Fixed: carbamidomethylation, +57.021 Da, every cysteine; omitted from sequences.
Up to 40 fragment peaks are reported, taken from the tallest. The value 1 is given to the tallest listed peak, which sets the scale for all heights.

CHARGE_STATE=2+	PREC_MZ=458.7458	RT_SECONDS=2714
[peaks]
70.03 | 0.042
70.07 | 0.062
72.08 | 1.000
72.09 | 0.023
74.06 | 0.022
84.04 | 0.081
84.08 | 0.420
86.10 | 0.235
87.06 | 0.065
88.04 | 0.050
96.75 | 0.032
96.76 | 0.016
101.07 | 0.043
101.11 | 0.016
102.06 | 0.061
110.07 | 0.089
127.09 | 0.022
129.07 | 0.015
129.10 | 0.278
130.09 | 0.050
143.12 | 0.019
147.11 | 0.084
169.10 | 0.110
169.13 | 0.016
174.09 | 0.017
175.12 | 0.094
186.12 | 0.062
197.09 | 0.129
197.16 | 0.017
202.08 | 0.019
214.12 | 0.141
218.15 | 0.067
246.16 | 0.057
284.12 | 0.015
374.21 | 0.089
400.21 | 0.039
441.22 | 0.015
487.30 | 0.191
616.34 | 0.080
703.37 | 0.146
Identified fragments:
ion	m/z
y(1)	175.12
y(2)	246.16
y(3)	374.21
y(4)	487.30
y(5)	616.34
y(6)	703.37
b(2)	214.12
y(7)-H2O^2	400.21
b(2)-NH3	197.09
b(3)-NH3	284.12
a(2)	186.12
int(NS-CO)	174.09
int(NS)	202.08
immonium V	72.08
immonium E-H2O	84.04
immonium L/I	86.10
immonium N	87.06
immonium Q	101.07
immonium E	102.06
Possible peptides: {"VNSELQAR": "confident, 99%"}
Modifications: none
Elemental formula: C37H65N13O14
Monoisotopic mass: 915.4774 Da
Explained intensity: 64%
Bonds covered: 6 of 7
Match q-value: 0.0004
Source protein: Uncharacterized protein (TRIADDRAFT_33763, B3SD55)
Protein positions: 317-324
Observed mass: 915.477 Da
Residues the ladder does not order: V1-N2

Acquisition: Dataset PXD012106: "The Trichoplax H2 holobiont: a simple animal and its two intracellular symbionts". The sample material stems from Trichoplax sp. H2. Experimental condition: material: whole animals. Digestion protease: trypsin. Tandem mass spectra were obtained on Q Exactive by means of HCD fragmentation.